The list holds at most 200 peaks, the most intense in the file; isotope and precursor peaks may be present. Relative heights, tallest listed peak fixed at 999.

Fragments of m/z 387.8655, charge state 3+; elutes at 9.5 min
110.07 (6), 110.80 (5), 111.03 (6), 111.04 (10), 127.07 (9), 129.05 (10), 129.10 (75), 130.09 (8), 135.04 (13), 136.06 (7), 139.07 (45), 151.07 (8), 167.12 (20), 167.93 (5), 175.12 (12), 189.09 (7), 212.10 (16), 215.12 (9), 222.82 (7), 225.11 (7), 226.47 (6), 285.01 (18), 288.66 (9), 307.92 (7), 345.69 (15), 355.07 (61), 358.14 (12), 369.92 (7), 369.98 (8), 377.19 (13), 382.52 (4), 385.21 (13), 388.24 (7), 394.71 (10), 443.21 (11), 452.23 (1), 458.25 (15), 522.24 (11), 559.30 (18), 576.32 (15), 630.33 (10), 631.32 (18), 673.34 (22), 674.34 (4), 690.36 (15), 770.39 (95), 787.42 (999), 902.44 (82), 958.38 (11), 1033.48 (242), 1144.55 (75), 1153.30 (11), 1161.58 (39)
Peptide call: KMDPNTGRSR (almost certain, 99%)
Modifications: none | Elemental formula: C45H80N18O16S | Theoretical neutral mass: 1160.5720 Da | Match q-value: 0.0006 | Taxon: Homo sapiens | Neutral mass: 1160.575 Da | Order not shown by the fragments: T6-S9
Fragment assignments: y7 787.42, y9 1033.48, y7-NH3 770.39, y8 902.44, p 1161.58, y6-NH3 673.34, y5-NH3 559.30, int PN 212.10, y5 576.32, y4-NH3 458.25, y6 690.36, y6(2+) 345.69, y7-H2O(2+) 385.21, y1 175.12, b3-NH3 358.14, y8-NH3(2+) 443.21, y5(2+) 288.66, y6-NH3 13C 674.34

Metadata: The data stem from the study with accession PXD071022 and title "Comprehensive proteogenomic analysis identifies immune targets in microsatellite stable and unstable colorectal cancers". Sampled organism(s): Homo sapiens. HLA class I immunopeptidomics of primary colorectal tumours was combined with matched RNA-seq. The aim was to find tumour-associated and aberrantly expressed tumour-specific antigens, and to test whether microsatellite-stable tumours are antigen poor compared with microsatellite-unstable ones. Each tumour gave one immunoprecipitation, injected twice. The sample: material: primary tumor tissue (sigmoid colon); clinical group: colon adenocarcinoma; extract: HLA class I peptides (W6/32 immunoprecipitation). No protease was added before measurement. Acquired on Orbitrap Ascend.